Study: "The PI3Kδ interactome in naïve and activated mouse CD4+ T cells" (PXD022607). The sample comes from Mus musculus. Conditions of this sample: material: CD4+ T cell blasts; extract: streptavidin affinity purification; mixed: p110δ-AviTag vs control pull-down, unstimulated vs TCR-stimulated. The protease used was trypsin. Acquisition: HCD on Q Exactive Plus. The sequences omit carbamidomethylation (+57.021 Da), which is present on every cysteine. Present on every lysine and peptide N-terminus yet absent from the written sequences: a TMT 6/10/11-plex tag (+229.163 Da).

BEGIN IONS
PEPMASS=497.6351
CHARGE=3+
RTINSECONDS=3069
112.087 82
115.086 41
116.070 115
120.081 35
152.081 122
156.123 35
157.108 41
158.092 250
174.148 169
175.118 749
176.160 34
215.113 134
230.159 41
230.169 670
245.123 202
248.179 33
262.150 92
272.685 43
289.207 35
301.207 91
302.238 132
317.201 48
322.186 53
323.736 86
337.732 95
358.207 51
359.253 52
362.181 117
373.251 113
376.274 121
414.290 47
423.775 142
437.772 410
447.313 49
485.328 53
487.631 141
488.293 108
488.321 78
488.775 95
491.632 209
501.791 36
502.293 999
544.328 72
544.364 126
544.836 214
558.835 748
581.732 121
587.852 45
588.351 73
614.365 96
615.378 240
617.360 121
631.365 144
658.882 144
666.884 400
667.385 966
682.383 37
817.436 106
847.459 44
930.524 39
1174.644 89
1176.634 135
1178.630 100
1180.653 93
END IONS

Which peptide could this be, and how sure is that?
* SKAEELLSR [0.99]

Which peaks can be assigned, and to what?
immonium R-NH3 112.087
y(1)-H2O 157.108
y(1)-NH3 158.092
y(1) 175.118
whole tag 230.169
y(2)-NH3 245.123
y(2) 262.150
a(1) 289.207
b(1) 317.201
b(2)^2+ 337.732
y(3)-NH3 358.207
b(3)^2+ 373.251
b(4)^2+ 437.772
y(4) 488.321
precursor-H2O^3+ 491.632
b(5)^2+ 502.293
b(6)^2+ 558.835
y(8)^2+ 587.852
b(7)^2+ 615.378
y(5) 617.360
y(7) 817.436

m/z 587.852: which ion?
The peak at m/z 587.852 is y(8)^2+: the last 8 residues (KAEELLSR), charge 2+.